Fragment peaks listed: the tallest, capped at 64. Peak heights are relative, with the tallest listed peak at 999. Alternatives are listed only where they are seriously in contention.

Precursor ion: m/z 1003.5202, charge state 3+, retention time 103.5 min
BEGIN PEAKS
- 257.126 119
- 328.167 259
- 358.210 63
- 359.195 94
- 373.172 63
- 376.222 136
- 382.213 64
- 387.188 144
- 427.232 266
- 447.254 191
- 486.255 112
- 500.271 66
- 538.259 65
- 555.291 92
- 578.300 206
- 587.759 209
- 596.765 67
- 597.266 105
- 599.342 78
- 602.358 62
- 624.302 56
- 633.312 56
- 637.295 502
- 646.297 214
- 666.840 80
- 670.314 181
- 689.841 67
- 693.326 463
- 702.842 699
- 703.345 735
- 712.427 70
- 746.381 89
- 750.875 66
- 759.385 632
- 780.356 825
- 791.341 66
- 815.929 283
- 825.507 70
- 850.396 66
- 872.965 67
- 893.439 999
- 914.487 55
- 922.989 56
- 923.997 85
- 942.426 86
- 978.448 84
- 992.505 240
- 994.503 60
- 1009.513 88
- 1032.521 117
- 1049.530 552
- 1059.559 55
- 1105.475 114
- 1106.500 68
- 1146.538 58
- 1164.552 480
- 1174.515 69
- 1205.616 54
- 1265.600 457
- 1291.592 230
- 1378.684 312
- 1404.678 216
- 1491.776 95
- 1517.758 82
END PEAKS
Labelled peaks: 376.22 = y3+ | 447.25 = y4+ | 578.30 = y5+ | 693.33 = y6+ | 780.36 = y7+ | 893.44 = y8+ | 992.51 = y9+ | 1049.53 = y10+ | 1164.55 = y11+ | 1265.60 = y12+ | 633.31 = y12++ | 1378.68 = y13+ | 689.84 = y13++ | 1491.78 = y14+ | 746.38 = y14++ | 257.13 = b3+ | 328.17 = b4+ | 427.23 = b5+ | 555.29 = b6+ | 670.31 = b7+ | 942.43 = b10+ | 1105.48 = b11+ | 1291.59 = b13+ | 1404.68 = b14+ | 1517.76 = b15+ | 358.21 = y3-H2O+ | 359.20 = y3-NH3+ | 1032.52 = y10-NH3+ | 1146.54 = y11-H2O+ | 624.30 = y12-H2O++ | 538.26 = b6-NH3+ | 1174.52 = b12-H2O+ | 373.17 = int. TDGV | 387.19 = int. ITDG
Proposed peptide: NAAAVQDGSQYSVLLIITDGVISDMAQTK
Confidence: 99%
Theoretical neutral mass: 3007.5172 Da | Precursor error: +7.2 ppm | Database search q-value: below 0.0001 | Species: Homo sapiens | Neutral mass: 3007.539 Da | Order not shown by the fragments: N1-A3, G8-Q10, S12-V13, Q27-K29

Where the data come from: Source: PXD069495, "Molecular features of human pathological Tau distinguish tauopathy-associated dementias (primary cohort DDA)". The sample material stems from Homo sapiens. Cortex homogenised, sarkosyl-insoluble fraction isolated by ultracentrifugation, FASP trypsin digestion with acrylamide alkylation, C18 desalting; nanoElute C18 90 min gradient on timsTOF Pro in DDA-PASEF mode. Sample details: material: cerebral cortex; clinical group: chronic traumatic encephalopathy; extract: sarkosyl-insoluble fraction. The protease used was trypsin. These spectra were measured on timsTOF Pro.